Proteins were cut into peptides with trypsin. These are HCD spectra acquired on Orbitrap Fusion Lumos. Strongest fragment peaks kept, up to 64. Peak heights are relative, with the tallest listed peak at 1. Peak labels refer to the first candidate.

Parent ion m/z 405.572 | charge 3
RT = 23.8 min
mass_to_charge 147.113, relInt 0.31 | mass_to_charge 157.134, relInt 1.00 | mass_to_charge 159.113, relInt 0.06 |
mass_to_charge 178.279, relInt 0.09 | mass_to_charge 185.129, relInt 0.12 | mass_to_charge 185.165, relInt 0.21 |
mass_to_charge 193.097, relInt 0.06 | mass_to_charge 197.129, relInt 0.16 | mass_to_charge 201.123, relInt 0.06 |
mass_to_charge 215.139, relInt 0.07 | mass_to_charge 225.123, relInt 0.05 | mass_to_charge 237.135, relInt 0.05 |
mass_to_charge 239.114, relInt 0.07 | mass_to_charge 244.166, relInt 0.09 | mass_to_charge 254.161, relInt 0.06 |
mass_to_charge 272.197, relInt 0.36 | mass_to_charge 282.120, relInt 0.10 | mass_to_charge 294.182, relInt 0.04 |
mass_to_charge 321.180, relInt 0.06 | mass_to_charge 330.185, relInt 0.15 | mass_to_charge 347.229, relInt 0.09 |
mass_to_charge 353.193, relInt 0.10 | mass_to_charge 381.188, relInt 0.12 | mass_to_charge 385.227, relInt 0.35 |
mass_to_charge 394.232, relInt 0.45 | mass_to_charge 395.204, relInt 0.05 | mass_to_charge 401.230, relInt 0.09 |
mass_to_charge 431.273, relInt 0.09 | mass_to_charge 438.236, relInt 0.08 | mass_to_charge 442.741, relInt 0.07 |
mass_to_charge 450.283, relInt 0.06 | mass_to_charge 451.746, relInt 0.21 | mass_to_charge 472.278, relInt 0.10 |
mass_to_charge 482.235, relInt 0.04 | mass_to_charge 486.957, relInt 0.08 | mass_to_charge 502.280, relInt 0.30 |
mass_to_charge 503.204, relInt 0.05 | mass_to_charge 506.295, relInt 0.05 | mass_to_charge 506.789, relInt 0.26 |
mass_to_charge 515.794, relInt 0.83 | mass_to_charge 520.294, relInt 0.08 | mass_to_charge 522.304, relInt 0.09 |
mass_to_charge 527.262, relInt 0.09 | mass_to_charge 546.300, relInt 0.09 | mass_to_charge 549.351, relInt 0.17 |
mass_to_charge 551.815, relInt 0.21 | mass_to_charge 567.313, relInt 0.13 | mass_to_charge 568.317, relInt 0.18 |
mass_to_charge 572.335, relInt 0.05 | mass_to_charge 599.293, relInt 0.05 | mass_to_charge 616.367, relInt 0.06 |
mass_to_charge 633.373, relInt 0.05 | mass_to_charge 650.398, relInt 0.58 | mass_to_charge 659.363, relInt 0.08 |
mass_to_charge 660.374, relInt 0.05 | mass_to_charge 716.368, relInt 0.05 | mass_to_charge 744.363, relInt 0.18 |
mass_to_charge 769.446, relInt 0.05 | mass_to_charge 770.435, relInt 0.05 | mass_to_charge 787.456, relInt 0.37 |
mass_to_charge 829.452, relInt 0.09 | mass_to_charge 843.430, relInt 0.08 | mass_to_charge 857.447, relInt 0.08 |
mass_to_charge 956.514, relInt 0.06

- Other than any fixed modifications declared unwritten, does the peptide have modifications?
  No, nothing to report.

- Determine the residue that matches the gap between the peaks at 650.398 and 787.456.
  A residue mass of 137.059, that of histidine (H), matches the observed gap of 137.058.

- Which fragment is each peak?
  147.113 (y1+ +K) | 294.182 (y2+ +F) | 450.283 (y3+ +R) | 549.351 (y4+ +V) | 650.398 (y5+ +T) | 787.456 (y6+ +H) | 394.232 (y6++) | 472.278 (y8++ +GV) | 515.794 (y9++ +S) | 572.335 (y10++ +I) | 185.129 (b2+ +AI) | 633.373 (y5-NH3+) | 769.446 (y6-H2O+) | 770.435 (y6-NH3+) | 385.227 (y6-H2O++) | 506.789 (y9-H2O++) | 157.134 (a2+) | 244.166 (a3+) | 201.123 (int IS) | 237.135 (int VH) | 239.114 (int HT) | 381.188 (int SGVH) | 395.204 (int GVHT)

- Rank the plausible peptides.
  AISGVHTVRFK - near certain, 99%

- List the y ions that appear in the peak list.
  y1, y2, y3, y4, y5, y6, y8, y9 and y10.

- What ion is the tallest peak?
  The peak at m/z 157.134 is the ion a2+, which here means the first 2 residues (AI), charge 1+, minus CO.